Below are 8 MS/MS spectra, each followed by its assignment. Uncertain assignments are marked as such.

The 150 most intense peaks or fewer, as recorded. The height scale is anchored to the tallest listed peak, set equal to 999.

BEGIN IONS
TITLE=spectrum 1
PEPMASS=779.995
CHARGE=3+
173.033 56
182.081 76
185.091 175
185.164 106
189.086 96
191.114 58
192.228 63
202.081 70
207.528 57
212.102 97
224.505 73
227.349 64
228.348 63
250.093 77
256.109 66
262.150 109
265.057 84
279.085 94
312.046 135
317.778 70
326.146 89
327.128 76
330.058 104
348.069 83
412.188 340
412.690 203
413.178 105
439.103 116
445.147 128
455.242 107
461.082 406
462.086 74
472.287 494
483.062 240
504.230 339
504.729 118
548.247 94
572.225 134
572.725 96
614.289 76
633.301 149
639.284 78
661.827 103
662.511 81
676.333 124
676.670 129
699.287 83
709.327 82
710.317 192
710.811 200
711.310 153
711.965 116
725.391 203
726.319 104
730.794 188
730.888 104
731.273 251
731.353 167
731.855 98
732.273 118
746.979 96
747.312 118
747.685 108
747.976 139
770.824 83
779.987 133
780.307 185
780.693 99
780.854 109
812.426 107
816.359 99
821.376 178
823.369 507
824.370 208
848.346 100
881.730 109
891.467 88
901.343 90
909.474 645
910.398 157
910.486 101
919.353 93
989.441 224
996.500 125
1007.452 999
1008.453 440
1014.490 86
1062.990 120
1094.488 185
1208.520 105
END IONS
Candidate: TSPS[+79.9663]PTGPNPNNSPSPSS[+79.9663]PISR
Certainty: 70%
Also possible: TS[+79.9663]PSPTGPNPNNSPSPSS[+79.9663]PISR (10%); TSPSPT[+79.9663]GPNPNNSPSPSS[+79.9663]PISR (10%)
The peaks do not settle the modification site.
Labelled peaks (best match): 262.150 [y2]; 472.287 [y4]; 639.284 [y5]; 726.319 [y6]; 823.369 [y7]; 412.188 [y7++]; 910.398 [y8]; 1007.452 [y9]; 504.230 [y9++]; 1094.488 [y10]; 1208.520 [y11]; 710.317 [y13++]; 189.086 [b2]; 919.353 [b9]; 725.391 [y7-H3PO4]; 812.426 [y8-H3PO4]; 909.474 [y9-H3PO4]; 989.441 [y9-H2O]; 455.242 [y9-H3PO4++]; 996.500 [y10-H3PO4]; 821.376 [b9-H3PO4]; 901.343 [b9-H2O]; 779.987 [precursor+++]; 185.091 [internal SP]; 202.081 [internal NS]; 212.102 [internal PN]; 265.057 [internal PS[+79.9663]]; 326.146 [internal NPN]; 413.178 [internal PNNS]; 412.690 [y7++ iso1]; 504.729 [y9++ iso1]; 710.811 [y13++ iso1]; 711.310 [y13++ iso2]; 824.370 [y7 iso1]; 910.486 [y9-H3PO4 iso1]; 1008.453 [y9 iso1]

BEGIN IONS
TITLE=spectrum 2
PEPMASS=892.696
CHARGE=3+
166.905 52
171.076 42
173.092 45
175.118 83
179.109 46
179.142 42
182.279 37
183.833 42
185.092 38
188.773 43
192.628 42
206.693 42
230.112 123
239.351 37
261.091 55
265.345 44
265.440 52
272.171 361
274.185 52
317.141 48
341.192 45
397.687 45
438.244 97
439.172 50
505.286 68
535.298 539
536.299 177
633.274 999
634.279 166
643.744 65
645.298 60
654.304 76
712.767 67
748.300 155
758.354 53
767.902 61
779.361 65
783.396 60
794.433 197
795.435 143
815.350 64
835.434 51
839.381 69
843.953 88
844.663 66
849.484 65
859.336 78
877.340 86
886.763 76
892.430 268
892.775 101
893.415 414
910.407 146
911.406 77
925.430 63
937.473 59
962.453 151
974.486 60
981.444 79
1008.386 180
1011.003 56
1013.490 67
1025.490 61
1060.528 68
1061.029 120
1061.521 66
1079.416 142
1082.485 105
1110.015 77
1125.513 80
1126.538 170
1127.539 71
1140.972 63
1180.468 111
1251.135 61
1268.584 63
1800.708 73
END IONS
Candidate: unassigned

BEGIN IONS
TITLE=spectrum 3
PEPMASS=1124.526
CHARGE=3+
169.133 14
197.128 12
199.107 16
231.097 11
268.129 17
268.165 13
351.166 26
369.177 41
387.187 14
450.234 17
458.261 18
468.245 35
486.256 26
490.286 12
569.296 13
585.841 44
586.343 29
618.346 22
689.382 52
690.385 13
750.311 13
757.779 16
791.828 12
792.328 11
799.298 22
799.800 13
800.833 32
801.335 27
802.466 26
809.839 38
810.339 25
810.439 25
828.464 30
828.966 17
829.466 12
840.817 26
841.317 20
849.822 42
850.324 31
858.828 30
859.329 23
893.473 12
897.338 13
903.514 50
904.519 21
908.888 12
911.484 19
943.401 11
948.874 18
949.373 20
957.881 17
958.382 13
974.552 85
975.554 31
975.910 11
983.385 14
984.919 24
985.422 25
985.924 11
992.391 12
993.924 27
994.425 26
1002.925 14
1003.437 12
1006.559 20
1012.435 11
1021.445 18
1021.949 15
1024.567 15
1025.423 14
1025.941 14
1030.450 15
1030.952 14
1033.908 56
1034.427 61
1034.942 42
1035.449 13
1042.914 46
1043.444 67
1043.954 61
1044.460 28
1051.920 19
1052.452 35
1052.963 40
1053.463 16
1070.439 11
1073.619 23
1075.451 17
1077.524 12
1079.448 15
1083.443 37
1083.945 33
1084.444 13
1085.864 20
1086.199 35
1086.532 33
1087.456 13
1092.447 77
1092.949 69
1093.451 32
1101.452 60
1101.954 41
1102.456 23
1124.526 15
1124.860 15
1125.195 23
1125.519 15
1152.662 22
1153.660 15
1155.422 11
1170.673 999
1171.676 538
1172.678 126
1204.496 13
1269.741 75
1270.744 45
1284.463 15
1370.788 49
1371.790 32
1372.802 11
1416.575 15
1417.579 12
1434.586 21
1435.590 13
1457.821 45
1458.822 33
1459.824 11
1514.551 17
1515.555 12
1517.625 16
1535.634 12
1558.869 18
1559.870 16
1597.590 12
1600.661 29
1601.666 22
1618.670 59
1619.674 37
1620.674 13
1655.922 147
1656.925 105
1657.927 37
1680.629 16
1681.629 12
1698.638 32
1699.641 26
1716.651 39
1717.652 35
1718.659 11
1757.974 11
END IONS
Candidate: KKGS[+79.9663]GEDDEEETETTPTSTVPVATIAQETLK
Certainty: 60%
Also possible: KKGSGEDDEEET[+79.9663]ETTPTSTVPVATIAQETLK (20%); KKGSGEDDEEETETT[+79.9663]PTSTVPVATIAQETLK (20%)
The peaks do not settle the modification site.
Labelled peaks (best match): 490.286 [y4]; 618.346 [y5]; 689.382 [y6]; 802.466 [y7]; 903.514 [y8]; 974.552 [y9]; 1073.619 [y10]; 1170.673 [y11]; 585.841 [y11++]; 1269.741 [y12]; 1370.788 [y13]; 1457.821 [y14]; 1558.869 [y15]; 1655.922 [y16]; 828.464 [y16++]; 897.338 [b8]; 1155.422 [b10]; 1284.463 [b11]; 1514.551 [b13]; 757.779 [b13++]; 1716.651 [b15]; 858.828 [b15++]; 957.881 [b17++]; 1051.920 [b19++]; 1101.452 [b20++]; 1152.662 [y11-H2O]; 1416.575 [b13-H3PO4]; 1517.625 [b14-H3PO4]; 1597.590 [b14-H2O]; 799.298 [b14-H2O++]; 1618.670 [b15-H3PO4]; 1698.638 [b15-H2O]; 809.839 [b15-H3PO4++]; 849.822 [b15-H2O++]; 908.888 [b17-H3PO4++]; 948.874 [b17-H2O++]; 992.391 [b18-H2O++]; 1002.925 [b19-H3PO4++]; 1042.914 [b19-H2O++]; 1092.447 [b20-H2O++]; 1124.526 [precursor+++]; 169.133 [internal VP-CO]; 197.128 [internal VP]; 199.107 [internal TP]; 231.097 [internal ET]; 268.165 [internal PVA]; 387.187 [internal TPTS]; 486.256 [internal PTSTV]; 586.343 [y11++ iso1]; 690.385 [y6 iso1]; 799.800 [b14-H2O++ iso1]; 810.339 [b15-H3PO4++ iso1]; 828.966 [y16++ iso1]; 829.466 [y16++ iso2]; 850.324 [b15-H2O++ iso1]; 859.329 [b15++ iso1]; 904.519 [y8 iso1]; 949.373 [b17-H2O++ iso1]; 958.382 [b17++ iso1]; 975.554 [y9 iso1]; 1003.437 [b19-H3PO4++ iso1]; 1092.949 [b20-H2O++ iso1]; 1093.451 [b20-H2O++ iso2]; 1101.954 [b20++ iso1]; 1102.456 [b20++ iso2]; 1124.860 [precursor+++ iso1]; 1125.195 [precursor+++ iso2]; 1125.519 [precursor+++ iso3]; 1153.660 [y11-H2O iso1]; 1171.676 [y11 iso1]; 1172.678 [y11 iso2]; 1270.744 [y12 iso1]; 1371.790 [y13 iso1]; 1372.802 [y13 iso2]; 1417.579 [b13-H3PO4 iso1]; 1458.822 [y14 iso1]; 1459.824 [y14 iso2]; 1515.555 [b13 iso1]; 1559.870 [y15 iso1]; 1619.674 [b15-H3PO4 iso1]; 1620.674 [b15-H3PO4 iso2]; 1656.925 [y16 iso1]; 1657.927 [y16 iso2]; 1699.641 [b15-H2O iso1]; 1717.652 [b15 iso1]; 1718.659 [b15 iso2]

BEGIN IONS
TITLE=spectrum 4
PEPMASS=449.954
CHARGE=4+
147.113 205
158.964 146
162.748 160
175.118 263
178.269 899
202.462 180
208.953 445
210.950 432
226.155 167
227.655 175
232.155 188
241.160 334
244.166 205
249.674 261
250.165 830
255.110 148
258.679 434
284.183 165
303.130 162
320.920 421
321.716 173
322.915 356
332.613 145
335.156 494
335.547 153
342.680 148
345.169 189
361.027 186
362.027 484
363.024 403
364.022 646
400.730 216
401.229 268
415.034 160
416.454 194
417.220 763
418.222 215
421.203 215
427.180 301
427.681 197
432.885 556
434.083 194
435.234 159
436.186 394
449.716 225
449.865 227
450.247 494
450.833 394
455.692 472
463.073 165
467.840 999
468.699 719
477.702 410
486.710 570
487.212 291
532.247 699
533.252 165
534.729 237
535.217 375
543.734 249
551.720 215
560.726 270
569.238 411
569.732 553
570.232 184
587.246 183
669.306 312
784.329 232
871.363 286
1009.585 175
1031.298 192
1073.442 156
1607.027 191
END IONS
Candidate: KKS[+79.9663]SISNTSDHDGANR
Certainty: 50%
Also possible: KKSS[+79.9663]ISNTSDHDGANR (45%)
The peaks do not settle the modification site.
Labelled peaks (best match): 175.118 [y1]; 417.220 [y4]; 532.247 [y5]; 669.306 [y6]; 335.156 [y6++]; 784.329 [y7]; 871.363 [y8]; 436.186 [y8++]; 486.710 [y9++]; 543.734 [y10++]; 587.246 [y11++]; 427.180 [y8-H2O++]; 477.702 [y9-H2O++]; 534.729 [y10-H2O++]; 535.217 [y10-NH3++]; 303.130 [internal SNT]; 418.222 [y4 iso1]; 427.681 [y8-H2O++ iso1]; 487.212 [y9++ iso1]; 533.252 [y5 iso1]

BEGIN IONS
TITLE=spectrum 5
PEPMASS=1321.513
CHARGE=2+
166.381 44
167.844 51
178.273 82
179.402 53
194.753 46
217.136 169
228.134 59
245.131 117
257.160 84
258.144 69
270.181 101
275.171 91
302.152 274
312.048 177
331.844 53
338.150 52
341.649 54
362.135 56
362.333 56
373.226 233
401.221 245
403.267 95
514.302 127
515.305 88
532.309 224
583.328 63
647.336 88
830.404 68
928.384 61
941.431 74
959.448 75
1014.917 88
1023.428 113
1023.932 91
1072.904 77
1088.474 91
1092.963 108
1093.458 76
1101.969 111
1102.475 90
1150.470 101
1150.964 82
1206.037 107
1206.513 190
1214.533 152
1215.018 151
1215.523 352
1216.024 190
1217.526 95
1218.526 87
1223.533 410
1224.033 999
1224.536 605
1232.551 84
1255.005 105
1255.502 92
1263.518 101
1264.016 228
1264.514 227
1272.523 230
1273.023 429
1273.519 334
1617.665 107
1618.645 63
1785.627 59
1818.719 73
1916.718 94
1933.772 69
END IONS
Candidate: MIGVLNNSSES[+79.9663]DEEES[+79.9663]NDEKQK
Certainty: 40%
Also possible: MIGVLNNSS[+79.9663]ESDEEES[+79.9663]NDEKQK (30%); MIGVLNNS[+79.9663]SESDEEES[+79.9663]NDEKQK (25%)
The peaks do not settle the modification site.
Labelled peaks (best match): 275.171 [y2]; 403.267 [y3]; 532.309 [y4]; 647.336 [y5]; 928.384 [y7]; 245.131 [b2]; 302.152 [b3]; 401.221 [b4]; 514.302 [b5]; 257.160 [y2-H2O]; 258.144 [y2-NH3]; 830.404 [y7-H3PO4]; 959.448 [y8-H3PO4]; 1088.474 [y9-H3PO4]; 1217.526 [y10-H3PO4]; 1916.718 [y16-H3PO4]; 1150.470 [y20-H3PO4++]; 217.136 [a2]; 373.226 [a4]; 1272.523 [precursor-H3PO4++]; 270.181 [internal IGV]; 515.305 [b5 iso1]; 1150.964 [y20-H3PO4++ iso1]; 1218.526 [y10-H3PO4 iso1]; 1273.023 [precursor-H3PO4++ iso1]; 1273.519 [precursor-H3PO4++ iso2]

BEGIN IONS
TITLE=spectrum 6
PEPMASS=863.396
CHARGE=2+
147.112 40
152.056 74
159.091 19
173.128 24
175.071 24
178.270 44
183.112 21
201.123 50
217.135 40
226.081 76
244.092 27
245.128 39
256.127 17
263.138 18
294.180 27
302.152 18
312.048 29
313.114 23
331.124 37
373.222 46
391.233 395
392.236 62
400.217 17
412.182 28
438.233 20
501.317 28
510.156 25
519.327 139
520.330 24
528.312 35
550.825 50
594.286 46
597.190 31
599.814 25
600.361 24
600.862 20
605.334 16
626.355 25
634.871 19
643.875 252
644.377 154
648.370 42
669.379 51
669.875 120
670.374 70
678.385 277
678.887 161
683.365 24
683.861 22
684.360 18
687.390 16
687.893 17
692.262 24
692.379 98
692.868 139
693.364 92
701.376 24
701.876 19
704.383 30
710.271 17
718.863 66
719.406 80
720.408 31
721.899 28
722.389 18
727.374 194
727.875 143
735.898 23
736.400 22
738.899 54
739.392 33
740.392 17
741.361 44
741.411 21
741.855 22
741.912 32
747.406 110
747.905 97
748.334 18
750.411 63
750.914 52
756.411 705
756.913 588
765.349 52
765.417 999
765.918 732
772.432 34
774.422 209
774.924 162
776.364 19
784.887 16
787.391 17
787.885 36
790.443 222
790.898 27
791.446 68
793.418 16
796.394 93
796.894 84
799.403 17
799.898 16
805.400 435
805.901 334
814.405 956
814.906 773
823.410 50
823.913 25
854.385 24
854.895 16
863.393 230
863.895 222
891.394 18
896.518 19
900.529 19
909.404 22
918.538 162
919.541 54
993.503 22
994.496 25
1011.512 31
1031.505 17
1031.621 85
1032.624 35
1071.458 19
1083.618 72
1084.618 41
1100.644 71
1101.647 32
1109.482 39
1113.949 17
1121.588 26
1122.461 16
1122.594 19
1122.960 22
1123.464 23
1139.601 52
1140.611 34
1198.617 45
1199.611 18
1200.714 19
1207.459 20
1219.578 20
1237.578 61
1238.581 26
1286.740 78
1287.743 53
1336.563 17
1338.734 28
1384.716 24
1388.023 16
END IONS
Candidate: SSS[+79.9663]SVS[+79.9663]LKAAEKPFK
Certainty: 99%
Modified residues: phosphorylation on S3 and phosphorylation on S6 | Calculated monoisotopic mass: 1724.7787 Da | Share of listed intensity explained: 43% | Stretches of unproven order: S4-V5
Labelled peaks: 147.112 [y1]; 294.180 [y2]; 391.233 [y3]; 519.327 [y4]; 648.370 [y5]; 719.406 [y6]; 790.443 [y7]; 918.538 [y8]; 1031.621 [y9]; 1198.617 [y10]; 599.814 [y10++]; 1384.716 [y12]; 692.868 [y12++]; 776.364 [y13++]; 175.071 [b2]; 1207.459 [b11]; 373.222 [y3-H2O]; 501.317 [y4-H2O]; 772.432 [y7-H2O]; 900.529 [y8-H2O]; 1100.644 [y10-H3PO4]; 550.825 [y10-H3PO4++]; 600.361 [y11-H3PO4++]; 1286.740 [y12-H3PO4]; 643.875 [y12-H3PO4++]; 727.374 [y13-H3PO4++]; 244.092 [b3-H3PO4]; 331.124 [b4-H3PO4]; 510.156 [b5-H2O]; 597.190 [b6-H3PO4]; 710.271 [b7-H3PO4]; 909.404 [b9-H3PO4]; 1109.482 [b11-H3PO4]; 1237.578 [b12-H3PO4]; 814.405 [precursor-H3PO4++]; 854.385 [precursor-H2O++]; 863.393 [precursor++]; 217.135 [internal PF-CO]; 245.128 [internal PF]; 400.217 [internal KAAE]; 392.236 [y3 iso1]; 520.330 [y4 iso1]; 600.862 [y11-H3PO4++ iso1]; 644.377 [y12-H3PO4++ iso1]; 693.364 [y12++ iso1]; 720.408 [y6 iso1]; 727.875 [y13-H3PO4++ iso1]; 791.446 [y7 iso1]; 814.906 [precursor-H3PO4++ iso1]; 854.895 [precursor-H2O++ iso1]; 863.895 [precursor++ iso1]; 919.541 [y8 iso1]; 1032.624 [y9 iso1]; 1101.647 [y10-H3PO4 iso1]; 1199.611 [y10 iso1]; 1238.581 [b12-H3PO4 iso1]; 1287.743 [y12-H3PO4 iso1]

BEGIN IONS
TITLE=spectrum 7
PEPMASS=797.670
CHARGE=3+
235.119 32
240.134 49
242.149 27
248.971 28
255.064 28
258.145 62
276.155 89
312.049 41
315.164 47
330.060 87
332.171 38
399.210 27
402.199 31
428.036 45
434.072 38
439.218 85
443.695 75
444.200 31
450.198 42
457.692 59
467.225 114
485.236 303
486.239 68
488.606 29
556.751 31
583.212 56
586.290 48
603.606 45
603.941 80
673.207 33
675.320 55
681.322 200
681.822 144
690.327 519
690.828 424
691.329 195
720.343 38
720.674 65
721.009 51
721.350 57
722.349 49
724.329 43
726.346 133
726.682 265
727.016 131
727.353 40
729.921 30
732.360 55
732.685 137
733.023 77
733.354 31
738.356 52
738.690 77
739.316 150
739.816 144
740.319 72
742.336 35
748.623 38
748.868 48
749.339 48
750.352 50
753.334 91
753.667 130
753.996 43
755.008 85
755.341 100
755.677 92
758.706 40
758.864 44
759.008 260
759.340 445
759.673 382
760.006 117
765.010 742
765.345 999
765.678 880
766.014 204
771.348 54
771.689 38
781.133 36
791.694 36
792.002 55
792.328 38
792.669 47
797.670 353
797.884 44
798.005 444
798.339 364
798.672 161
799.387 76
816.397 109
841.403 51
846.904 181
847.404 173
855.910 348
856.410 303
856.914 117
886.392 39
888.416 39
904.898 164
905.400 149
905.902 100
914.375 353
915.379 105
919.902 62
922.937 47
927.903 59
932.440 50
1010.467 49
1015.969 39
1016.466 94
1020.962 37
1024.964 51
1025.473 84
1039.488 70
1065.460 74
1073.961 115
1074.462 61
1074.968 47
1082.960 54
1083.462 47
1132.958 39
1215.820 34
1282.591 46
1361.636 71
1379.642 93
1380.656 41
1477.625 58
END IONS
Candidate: KGEST[+79.9663]PPHPPENLS[+79.9663]SSFYEK
Certainty: 60%
Also possible: KGEST[+79.9663]PPHPPENLSS[+79.9663]SFYEK (25%)
The peaks do not settle the modification site.
Labelled peaks (best match): 276.155 [y2]; 439.218 [y3]; 586.290 [y4]; 1477.625 [y12]; 739.316 [y12++]; 904.898 [y15++]; 315.164 [b3]; 402.199 [b4]; 583.212 [b5]; 914.375 [b8]; 457.692 [b8++]; 258.145 [y2-H2O]; 742.336 [y6-H2O]; 1282.591 [y11-H3PO4]; 1379.642 [y12-H3PO4]; 690.327 [y12-H3PO4++]; 758.864 [y13-H3PO4++]; 855.910 [y15-H3PO4++]; 1082.960 [y19-H3PO4++]; 485.236 [b5-H3PO4]; 816.397 [b8-H3PO4]; 927.903 [b17-H3PO4++]; 1073.961 [b19-H3PO4++]; 886.392 [a8]; 765.010 [precursor-H3PO4+++]; 797.670 [precursor+++]; 235.119 [internal PH]; 332.171 [internal PPH]; 486.239 [b5-H3PO4 iso1]; 690.828 [y12-H3PO4++ iso1]; 691.329 [y12-H3PO4++ iso2]; 739.816 [y12++ iso1]; 740.319 [y12++ iso2]; 765.345 [precursor-H3PO4+++ iso1]; 765.678 [precursor-H3PO4+++ iso2]; 766.014 [precursor-H3PO4+++ iso3]; 798.005 [precursor+++ iso1]; 798.339 [precursor+++ iso2]; 798.672 [precursor+++ iso3]; 856.410 [y15-H3PO4++ iso1]; 856.914 [y15-H3PO4++ iso2]; 905.400 [y15++ iso1]; 905.902 [y15++ iso2]; 915.379 [b8 iso1]; 1074.462 [b19-H3PO4++ iso1]; 1074.968 [b19-H3PO4++ iso2]; 1083.462 [y19-H3PO4++ iso1]; 1380.656 [y12-H3PO4 iso1]

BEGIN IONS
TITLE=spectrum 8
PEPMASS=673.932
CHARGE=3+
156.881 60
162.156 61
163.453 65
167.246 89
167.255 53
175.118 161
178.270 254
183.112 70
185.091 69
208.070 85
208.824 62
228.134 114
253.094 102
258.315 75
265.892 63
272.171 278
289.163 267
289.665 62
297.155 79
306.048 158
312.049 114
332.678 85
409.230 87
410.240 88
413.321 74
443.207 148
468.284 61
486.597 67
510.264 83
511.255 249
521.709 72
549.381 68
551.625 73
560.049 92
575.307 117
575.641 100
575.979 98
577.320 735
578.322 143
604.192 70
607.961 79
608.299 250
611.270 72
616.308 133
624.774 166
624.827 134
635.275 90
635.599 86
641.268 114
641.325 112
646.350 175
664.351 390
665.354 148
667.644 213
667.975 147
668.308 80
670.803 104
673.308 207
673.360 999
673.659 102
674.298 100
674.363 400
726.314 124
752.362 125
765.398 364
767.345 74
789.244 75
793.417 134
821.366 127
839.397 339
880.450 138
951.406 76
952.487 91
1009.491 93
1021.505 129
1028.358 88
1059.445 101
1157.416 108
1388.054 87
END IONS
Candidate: S[+79.9663]LSS[+79.9663]QSFDNETSPAHPR
Certainty: 35%
Also possible: S[+79.9663]LSSQS[+79.9663]FDNETSPAHPR (30%); S[+79.9663]LS[+79.9663]SQSFDNETSPAHPR (30%)
The peaks do not settle the modification site.
Labelled peaks (best match): 175.118 [y1]; 272.171 [y2]; 409.230 [y3]; 577.320 [y5]; 289.163 [y5++]; 664.351 [y6]; 332.678 [y6++]; 765.398 [y7]; 821.366 [y15-H3PO4++]; 183.112 [b2-H3PO4]; 1157.416 [b10-H3PO4]; 253.094 [a2]; 641.268 [precursor-H3PO4+++]; 289.665 [y5++ iso1]; 578.322 [y5 iso1]; 665.354 [y6 iso1]

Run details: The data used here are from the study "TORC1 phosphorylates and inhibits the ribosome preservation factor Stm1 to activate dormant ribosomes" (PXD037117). The study covers Saccharomyces cerevisiae and Homo sapiens. For these measurements the instrument was Orbitrap Fusion Lumos.